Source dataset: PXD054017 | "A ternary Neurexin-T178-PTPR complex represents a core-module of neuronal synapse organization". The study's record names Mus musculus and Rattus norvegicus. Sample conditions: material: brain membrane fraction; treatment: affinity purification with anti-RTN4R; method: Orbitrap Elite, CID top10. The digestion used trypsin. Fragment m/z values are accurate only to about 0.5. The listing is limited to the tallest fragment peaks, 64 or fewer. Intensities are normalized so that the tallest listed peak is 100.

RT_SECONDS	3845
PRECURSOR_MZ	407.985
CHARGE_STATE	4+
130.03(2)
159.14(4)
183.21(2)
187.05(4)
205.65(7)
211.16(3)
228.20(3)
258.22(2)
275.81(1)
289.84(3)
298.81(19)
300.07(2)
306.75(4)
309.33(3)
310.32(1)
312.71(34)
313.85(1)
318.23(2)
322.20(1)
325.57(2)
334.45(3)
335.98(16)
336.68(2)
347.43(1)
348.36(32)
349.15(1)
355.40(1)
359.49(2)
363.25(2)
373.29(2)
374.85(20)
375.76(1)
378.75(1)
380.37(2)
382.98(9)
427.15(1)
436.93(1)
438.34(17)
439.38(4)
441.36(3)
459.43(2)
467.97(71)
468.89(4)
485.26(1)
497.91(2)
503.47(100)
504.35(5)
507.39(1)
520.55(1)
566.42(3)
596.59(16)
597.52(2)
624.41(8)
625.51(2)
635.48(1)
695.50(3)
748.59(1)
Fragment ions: y4++ at 318.23, y5++ +L at 374.85, y6++ +W at 467.97, y7++ +A at 503.47, y7+++ at 335.98, y8++ +W at 596.59, b2 +AR at 228.20, b4 +PL at 438.34, b5 +W at 624.41, b6 +A at 695.50, b6++ at 348.36, b7++ +W at 441.36, b8++ +L at 497.91, b2-NH3 at 211.16, imm(W) at 159.14, b4 iso1 at 439.38, b5 iso1 at 625.51
Candidate peptides:
1. ARPLWAWLQK[Carbamidomethyl]FR, probability 75%
Precursor neutral mass: 1627.911 Da